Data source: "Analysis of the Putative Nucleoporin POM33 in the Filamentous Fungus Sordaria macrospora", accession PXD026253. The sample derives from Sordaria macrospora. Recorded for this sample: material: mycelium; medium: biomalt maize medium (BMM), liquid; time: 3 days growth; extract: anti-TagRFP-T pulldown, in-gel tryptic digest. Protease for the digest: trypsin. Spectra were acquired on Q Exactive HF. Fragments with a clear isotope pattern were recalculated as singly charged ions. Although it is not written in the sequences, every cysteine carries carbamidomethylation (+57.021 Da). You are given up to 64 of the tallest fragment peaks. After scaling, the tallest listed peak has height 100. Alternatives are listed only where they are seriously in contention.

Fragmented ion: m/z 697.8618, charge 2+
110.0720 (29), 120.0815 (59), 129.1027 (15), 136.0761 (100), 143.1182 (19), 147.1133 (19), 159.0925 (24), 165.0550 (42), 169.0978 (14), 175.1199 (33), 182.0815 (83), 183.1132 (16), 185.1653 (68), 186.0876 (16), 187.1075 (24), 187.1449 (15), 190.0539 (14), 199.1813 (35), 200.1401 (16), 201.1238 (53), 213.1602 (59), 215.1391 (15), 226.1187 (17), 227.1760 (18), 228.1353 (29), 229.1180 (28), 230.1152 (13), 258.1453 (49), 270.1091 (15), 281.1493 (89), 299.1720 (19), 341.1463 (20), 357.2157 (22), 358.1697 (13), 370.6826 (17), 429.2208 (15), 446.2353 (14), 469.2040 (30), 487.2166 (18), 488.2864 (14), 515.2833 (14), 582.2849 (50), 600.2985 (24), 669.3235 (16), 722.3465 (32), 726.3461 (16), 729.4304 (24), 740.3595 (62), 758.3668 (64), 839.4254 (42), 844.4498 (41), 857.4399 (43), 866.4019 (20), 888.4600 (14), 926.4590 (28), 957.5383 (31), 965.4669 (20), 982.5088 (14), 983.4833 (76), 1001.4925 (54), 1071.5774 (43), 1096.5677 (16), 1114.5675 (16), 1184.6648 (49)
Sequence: EGTAQLSAVSGLVY (prob. 99%)
PTMs: none; Elemental formula: C61H99N15O22; Theoretical neutral mass: 1393.7089 Da; Error: +0.1 ppm; Matched intensity: 58%; Backbone bonds with an ion: 7 of 13; Source protein: Translocon Sec61/SecY plug domain-containing protein (SMACR_05120, A0A8S8ZMM1); Measured neutral mass: 1393.709 Da; Specificity: one end was not made by the enzyme
Peak assignments: 182.0815 (y1+) | 281.1493 (y2+) | 487.2166 (b5+) | 600.2985 (b6+) | 758.3668 (b8+) | 857.4399 (b9+) | 1001.4925 (b11+) | 1114.5675 (b12+) | 270.1091 (b3-H2O+) | 341.1463 (b4-H2O+) | 469.2040 (b5-H2O+) | 582.2849 (b6-H2O+) | 669.3235 (b7-H2O+) | 740.3595 (b8-H2O+) | 839.4254 (b9-H2O+) | 926.4590 (b10-H2O+) | 983.4833 (b11-H2O+) | 1096.5677 (b12-H2O+) | 169.0978 (VS-H2O internal) | 183.1132 (LS-H2O internal) | 185.1653 (LV-CO internal) | 187.1075 (VS internal) | 201.1238 (LS internal) | 213.1602 (LV internal) | 230.1152 (GTA internal) | 258.1453 (SAV internal) | 357.2157 (VSGL internal) | 358.1697 (GTAQ internal) | 136.0761 (immonium Y)